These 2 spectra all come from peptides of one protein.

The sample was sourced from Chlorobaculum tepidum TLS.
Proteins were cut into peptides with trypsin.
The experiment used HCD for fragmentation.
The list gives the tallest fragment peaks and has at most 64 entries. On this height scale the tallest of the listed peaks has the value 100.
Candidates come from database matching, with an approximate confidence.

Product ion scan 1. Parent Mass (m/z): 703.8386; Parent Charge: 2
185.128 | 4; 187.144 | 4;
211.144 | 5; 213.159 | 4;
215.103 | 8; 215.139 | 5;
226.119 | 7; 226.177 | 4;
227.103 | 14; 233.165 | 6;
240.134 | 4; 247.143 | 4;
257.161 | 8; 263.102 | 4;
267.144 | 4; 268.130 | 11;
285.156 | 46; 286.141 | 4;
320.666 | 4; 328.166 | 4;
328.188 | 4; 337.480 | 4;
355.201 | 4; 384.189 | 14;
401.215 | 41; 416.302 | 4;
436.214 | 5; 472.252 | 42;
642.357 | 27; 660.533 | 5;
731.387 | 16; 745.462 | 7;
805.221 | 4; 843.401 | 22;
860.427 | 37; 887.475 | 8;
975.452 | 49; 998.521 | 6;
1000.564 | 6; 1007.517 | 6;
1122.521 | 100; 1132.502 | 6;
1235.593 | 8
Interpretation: NGLFDW(diox)GIAPER
Probability: 0.90
Not ruled out: n/a
Marked peaks:
185.128 | 4 internal IA; 187.144 | 4 ?;
211.144 | 5 ?; 213.159 | 4 ?;
215.103 | 8 ?; 215.139 | 5 ?;
226.119 | 7 ?; 226.177 | 4 ?;
227.103 | 14 internal PE; 233.165 | 6 ?;
240.134 | 4 ?; 247.143 | 4 ?;
257.161 | 8 a3; 263.102 | 4 internal FD;
267.144 | 4 b3-H2O; 268.130 | 11 b3-NH3;
285.156 | 46 b3; 286.141 | 4 ?;
320.666 | 4 ?; 328.166 | 4 ?;
328.188 | 4 ?; 337.480 | 4 ?;
355.201 | 4 ?; 384.189 | 14 y3-NH3;
401.215 | 41 y3; 416.302 | 4 ?;
436.214 | 5 ?; 472.252 | 42 y4;
642.357 | 27 y6; 660.533 | 5 ?;
731.387 | 16 ?; 745.462 | 7 ?;
805.221 | 4 ?; 843.401 | 22 y7-NH3;
860.427 | 37 y7; 887.475 | 8 ?;
975.452 | 49 y8; 998.521 | 6 ?;
1000.564 | 6 ?; 1007.517 | 6 ?;
1122.521 | 100 y9; 1132.502 | 6 ?;
1235.593 | 8 ?

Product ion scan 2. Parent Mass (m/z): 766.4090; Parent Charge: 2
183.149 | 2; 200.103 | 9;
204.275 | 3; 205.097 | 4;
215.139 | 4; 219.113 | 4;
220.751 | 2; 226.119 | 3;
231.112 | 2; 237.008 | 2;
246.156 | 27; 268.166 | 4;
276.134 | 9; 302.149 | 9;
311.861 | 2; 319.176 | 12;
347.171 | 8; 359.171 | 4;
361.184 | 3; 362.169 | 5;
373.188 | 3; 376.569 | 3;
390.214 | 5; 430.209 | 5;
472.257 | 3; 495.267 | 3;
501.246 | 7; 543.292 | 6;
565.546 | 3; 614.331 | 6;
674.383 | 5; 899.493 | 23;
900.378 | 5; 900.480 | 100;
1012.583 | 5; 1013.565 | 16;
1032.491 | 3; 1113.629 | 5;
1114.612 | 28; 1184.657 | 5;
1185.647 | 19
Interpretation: AAGFATLPETLVN(deam)AR
Probability: 0.99
Not ruled out: n/a
Marked peaks:
183.149 | 2 ?; 200.103 | 9 b3;
204.275 | 3 ?; 205.097 | 4 internal GF;
215.139 | 4 internal TL; 219.113 | 4 internal FA;
220.751 | 2 ?; 226.119 | 3 ?;
231.112 | 2 ?; 237.008 | 2 ?;
246.156 | 27 y2; 268.166 | 4 ?;
276.134 | 9 internal AGF; 302.149 | 9 ?;
311.861 | 2 ?; 319.176 | 12 a4;
347.171 | 8 b4; 359.171 | 4 ?;
361.184 | 3 y3; 362.169 | 5 ?;
373.188 | 3 ?; 376.569 | 3 ?;
390.214 | 5 ?; 430.209 | 5 ?;
472.257 | 3 ?; 495.267 | 3 ?;
501.246 | 7 b6-H2O; 543.292 | 6 ?;
565.546 | 3 ?; 614.331 | 6 b7-H2O;
674.383 | 5 y6; 899.493 | 23 ?;
900.378 | 5 ?; 900.480 | 100 y8;
1012.583 | 5 ?; 1013.565 | 16 y9;
1032.491 | 3 ?; 1113.629 | 5 ?;
1114.612 | 28 y10; 1184.657 | 5 ?;
1185.647 | 19 y11

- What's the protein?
  Helicase HerA central domain-containing protein (CT1094, Q8KDF6).

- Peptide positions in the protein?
  NGLFDWGIAPER (121-132), AAGFATLPETLVNAR (612-626).

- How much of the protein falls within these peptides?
  27 of 847 residues (3%).